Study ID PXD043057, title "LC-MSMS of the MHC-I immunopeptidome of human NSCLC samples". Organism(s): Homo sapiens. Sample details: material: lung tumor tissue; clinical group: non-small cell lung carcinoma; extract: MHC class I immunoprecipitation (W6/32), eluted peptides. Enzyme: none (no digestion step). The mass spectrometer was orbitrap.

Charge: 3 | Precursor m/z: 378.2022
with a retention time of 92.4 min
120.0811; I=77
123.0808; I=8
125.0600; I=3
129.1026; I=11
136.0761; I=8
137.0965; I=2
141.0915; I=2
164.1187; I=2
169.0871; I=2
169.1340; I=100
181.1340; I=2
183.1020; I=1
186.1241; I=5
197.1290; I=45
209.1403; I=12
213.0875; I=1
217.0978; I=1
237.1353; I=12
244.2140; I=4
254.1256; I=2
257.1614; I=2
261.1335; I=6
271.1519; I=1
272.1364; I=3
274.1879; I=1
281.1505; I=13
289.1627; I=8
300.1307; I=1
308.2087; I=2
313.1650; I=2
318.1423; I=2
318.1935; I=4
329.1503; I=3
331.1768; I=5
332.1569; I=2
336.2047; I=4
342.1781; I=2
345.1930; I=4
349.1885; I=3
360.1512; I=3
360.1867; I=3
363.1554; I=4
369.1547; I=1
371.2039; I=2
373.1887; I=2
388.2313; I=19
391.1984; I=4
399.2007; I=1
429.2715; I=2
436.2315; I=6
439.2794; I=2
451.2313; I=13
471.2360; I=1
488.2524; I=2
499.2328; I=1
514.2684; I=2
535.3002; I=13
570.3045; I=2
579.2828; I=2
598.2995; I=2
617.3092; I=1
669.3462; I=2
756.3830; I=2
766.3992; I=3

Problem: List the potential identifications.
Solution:
#1 HVVDFFNRV: 99%

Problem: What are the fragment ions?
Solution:
274.19	y2 +RV
388.23	y3 +N
535.30	y4 +F
399.20	y6^2 +DF
237.14	b2 +HV
336.20	b3 +V
451.23	b4 +D
598.30	b5 +F
373.19	b6^2 +F
257.16	y2-NH3
371.20	y3-NH3
318.19	b3-H2O
209.14	a2
308.21	a3
570.30	a5
120.08	Imm-F

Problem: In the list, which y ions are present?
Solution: y2, y3, y4 and y6.

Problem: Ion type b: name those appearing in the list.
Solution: b2, b3, b4, b5 and b6.

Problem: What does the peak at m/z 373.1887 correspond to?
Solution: The ion observed at m/z 373.1887 is b6^2. It represents the first 6 residues (HVVDFF), charge 2+.

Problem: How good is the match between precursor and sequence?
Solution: Computed m/z 378.2015, giving +2.0 ppm error.